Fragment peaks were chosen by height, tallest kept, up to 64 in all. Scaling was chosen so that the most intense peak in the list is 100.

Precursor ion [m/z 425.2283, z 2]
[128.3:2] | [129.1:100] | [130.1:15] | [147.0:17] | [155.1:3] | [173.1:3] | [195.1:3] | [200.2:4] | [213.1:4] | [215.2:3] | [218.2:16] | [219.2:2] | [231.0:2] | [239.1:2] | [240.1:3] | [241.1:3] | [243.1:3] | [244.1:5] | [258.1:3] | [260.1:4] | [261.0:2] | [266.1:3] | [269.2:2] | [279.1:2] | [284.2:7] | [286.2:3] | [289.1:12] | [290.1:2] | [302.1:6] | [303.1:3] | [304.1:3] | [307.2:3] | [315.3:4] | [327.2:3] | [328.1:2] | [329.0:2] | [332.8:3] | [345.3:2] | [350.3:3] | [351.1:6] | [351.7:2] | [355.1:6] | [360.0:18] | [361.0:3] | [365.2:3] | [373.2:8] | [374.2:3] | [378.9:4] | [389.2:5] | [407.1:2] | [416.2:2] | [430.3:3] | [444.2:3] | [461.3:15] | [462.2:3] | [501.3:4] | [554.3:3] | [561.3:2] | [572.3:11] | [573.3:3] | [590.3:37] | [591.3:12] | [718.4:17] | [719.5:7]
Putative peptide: KEGEKMK 45% or KSVDC[Carbamidomethyl]LK 25%
Neutral mass: 848.442 Da
Peak assignments (first sequence): {"129.1": "y1-H2O", "147.0": "y1", "240.1": "b2-H2O", "258.1": "b2", "315.3": "b3", "444.2": "b4", "554.3": "b5-H2O", "572.3": "b5", "573.3": "b5 M+1"}

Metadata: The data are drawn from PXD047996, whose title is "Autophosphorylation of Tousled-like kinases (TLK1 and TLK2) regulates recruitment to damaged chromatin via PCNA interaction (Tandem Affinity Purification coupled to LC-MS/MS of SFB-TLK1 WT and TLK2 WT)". The sample derives from Homo sapiens. Conditions of this sample: strain: HEK293T; material: cell lysate, soluble fraction; genotype: overexpression of SFB-tagged TLK2 wild type; treatment: bait SFB-TLK2; time: 24 hours after transfection; medium: DMEM with 10% fetal bovine serum; extract: tandem affinity purification (streptavidin, S-protein). The mass spectrometer was Orbitrap Fusion. Expect fragment mass errors of up to 0.5 m/z.